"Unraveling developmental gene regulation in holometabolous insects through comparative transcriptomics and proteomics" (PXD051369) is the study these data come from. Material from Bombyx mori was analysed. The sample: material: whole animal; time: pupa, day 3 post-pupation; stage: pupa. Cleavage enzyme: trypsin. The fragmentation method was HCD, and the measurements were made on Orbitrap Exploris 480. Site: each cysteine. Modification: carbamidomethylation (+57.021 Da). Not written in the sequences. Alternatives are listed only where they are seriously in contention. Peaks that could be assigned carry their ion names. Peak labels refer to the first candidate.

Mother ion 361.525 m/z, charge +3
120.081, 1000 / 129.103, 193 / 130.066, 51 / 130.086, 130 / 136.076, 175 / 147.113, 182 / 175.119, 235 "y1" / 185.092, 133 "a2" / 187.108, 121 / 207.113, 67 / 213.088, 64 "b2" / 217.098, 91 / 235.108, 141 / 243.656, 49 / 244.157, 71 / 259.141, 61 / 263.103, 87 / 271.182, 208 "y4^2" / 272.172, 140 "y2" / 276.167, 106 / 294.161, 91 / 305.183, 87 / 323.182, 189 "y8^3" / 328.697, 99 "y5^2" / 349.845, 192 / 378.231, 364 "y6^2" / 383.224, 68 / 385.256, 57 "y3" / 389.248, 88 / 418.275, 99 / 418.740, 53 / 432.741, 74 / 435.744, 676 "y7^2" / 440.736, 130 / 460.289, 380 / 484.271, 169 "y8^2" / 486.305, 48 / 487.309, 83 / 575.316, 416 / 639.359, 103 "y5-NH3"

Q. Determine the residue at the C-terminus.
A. Arginine, written R.

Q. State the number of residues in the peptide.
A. Its length is 9 residues.

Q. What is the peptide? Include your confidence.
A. DPDVDRLPR
Estimated probability: 0.99